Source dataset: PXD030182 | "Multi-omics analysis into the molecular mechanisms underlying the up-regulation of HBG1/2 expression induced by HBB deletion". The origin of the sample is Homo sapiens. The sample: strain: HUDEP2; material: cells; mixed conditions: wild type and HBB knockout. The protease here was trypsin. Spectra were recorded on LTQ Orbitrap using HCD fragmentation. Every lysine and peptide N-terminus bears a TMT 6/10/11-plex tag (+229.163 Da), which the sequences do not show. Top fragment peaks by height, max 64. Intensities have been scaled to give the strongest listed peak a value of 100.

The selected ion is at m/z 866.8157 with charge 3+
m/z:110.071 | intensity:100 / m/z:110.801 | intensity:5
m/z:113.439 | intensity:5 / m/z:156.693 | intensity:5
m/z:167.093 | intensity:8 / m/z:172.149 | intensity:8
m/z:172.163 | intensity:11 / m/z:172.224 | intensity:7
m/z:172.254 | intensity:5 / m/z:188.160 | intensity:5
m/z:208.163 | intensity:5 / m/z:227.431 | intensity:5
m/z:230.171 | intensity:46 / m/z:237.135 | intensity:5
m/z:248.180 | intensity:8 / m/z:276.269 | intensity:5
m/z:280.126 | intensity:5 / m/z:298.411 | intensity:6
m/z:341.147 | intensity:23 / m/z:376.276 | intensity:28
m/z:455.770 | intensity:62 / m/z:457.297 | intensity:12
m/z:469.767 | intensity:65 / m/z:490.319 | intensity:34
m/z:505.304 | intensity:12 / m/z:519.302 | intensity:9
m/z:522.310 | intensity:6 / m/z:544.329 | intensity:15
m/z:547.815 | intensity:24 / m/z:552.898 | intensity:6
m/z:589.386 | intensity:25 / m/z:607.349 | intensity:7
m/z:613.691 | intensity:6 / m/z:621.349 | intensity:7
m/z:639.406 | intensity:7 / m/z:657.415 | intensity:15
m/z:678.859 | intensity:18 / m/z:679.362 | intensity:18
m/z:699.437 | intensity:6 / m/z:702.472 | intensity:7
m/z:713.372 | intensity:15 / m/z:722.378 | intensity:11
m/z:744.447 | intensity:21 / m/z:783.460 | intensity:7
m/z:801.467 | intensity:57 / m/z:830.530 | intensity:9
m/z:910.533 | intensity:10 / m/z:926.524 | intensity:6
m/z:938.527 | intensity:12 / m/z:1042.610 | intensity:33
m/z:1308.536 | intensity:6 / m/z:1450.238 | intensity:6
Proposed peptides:
1) NLSLSGHVGFDSLPDQLVNK, 0.99
Modifications: only the fixed ones
Mass error: +1.3 ppm
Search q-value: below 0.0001
Source protein: Septin-11 (SEPTIN11, Q9NVA2)
Location: 15-34
Residues whose order the peaks leave open: N1-L2, P14-D15
Identified fragments:
110.071  imm. H
230.171  cleaved tag
237.135  int HV
341.147  int PDQ
376.276  y1
457.297  b2
469.767  b7 2+
490.319  y2
519.302  b8 2+
544.329  b3
547.815  b9 2+
589.386  y3
621.349  b10 2+
639.406  b4-H2O
657.415  b4
678.859  b11 2+
679.362  b11 2+ isotope
702.472  y4
713.372  b12-H2O 2+
722.378  b12 2+
744.447  b5
783.460  b6-H2O
801.467  b6
830.530  y5
910.533  a7
938.527  b7
1042.610  y7